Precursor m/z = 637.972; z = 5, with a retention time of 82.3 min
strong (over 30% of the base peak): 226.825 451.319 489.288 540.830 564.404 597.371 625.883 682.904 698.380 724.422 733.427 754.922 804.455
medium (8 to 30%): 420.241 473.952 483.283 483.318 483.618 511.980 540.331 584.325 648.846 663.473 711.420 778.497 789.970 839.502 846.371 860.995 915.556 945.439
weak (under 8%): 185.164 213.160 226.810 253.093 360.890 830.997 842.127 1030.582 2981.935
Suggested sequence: (tmtpro)-DLK(tmtpro)DLGNTLVIVEHDHDVIK(tmtpro)
Reliability: confident
Chemical formula: C124[13C]21H240N30[15N]6O42
Intensity explained: 79%
Cleavages seen: 18 of 19
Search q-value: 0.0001
Neutral mass: 3184.824 Da
Explained peaks: 540.830 (b4++); 733.427 (b8++); 682.904 (b7++); 625.883 (b6++); 754.922 (y10++); 804.455 (y11++); 451.319 (y1+); 724.422 (b8-H2O++); 597.371 (b5++); 698.380 (y9++); 564.404 (y2+); 789.970 (b9++); 584.325 (y7++); 483.318 (b3++); 648.846 (y8++); 663.473 (y3+); 778.497 (y4+); 915.556 (y5+); 420.241 (b1+); 860.995 (y12++); 839.502 (b10++); 185.164 (LV-CO internal); 1030.582 (y6+); 213.160 (LV internal); 253.093 (HD internal); 830.997 (b10-NH3++)

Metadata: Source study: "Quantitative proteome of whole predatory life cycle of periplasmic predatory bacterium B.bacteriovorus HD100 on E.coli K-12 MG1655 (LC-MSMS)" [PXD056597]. organism=Bdellovibrio bacteriovorus HD100. Experimental condition: strain: HD100 and K-12 MG1655; material: cell pellet; genotype: wild type; medium: Ca/HEPES buffer. Digest: trypsin. MS used: Orbitrap Fusion Lumos.